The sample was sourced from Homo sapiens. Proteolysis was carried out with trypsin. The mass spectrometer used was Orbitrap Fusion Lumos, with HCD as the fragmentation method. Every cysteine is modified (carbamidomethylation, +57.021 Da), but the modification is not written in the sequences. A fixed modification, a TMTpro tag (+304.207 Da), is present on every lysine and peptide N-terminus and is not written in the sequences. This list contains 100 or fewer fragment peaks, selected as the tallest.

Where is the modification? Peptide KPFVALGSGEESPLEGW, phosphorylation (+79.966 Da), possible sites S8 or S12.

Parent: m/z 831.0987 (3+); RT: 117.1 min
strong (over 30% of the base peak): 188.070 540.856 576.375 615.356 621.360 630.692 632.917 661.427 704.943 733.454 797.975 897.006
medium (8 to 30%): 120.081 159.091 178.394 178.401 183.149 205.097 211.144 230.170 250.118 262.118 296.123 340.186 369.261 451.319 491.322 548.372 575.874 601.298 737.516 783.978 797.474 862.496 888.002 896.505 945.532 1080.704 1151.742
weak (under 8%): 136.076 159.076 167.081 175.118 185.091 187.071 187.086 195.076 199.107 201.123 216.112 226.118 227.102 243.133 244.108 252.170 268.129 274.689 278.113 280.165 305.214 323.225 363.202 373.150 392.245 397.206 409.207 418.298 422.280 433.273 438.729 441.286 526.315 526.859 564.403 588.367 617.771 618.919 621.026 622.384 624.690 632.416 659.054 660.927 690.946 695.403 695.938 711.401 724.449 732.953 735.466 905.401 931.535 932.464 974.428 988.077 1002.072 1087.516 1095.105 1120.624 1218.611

The modification must be on S12, not on S8, to fit b8++ at 704.943, b9++ at 733.454 and b10++ at 797.975. The answer is S12, corresponding to KPFVALGSGEES(ph)PLEGW.

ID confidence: almost certain
Explained peaks: 120.081 imm. F, 159.076 internal-GE-CO, 159.091 imm. W, 183.149 internal-PL-CO, 187.071 internal-GE, 187.086 y1-H2O+, 205.097 y1+, 211.144 internal-PL, 243.133 internal-LE, 244.108 y2-H2O+, 262.118 y2+, 305.214 cleaved tag, 340.186 internal-PLE, 369.261 b1++, 373.150 y3-H2O+, 397.206 internal-PLEG, 491.322 b3++, 540.856 b4++, 576.375 b5++, 601.298 y5+, 632.917 b6++, 661.427 b7++, 695.938 b8-H2O++, 704.943 b8++, 724.449 b9-H2O++, 733.454 b9++, 737.516 b1+, 797.975 b10++, 862.496 b11++, 897.006 b12-H3PO4++, 945.532 b13-H3PO4++, 1002.072 b14-H3PO4++, 1080.704 b4+, 1095.105 b16-H3PO4++, 1151.742 b5+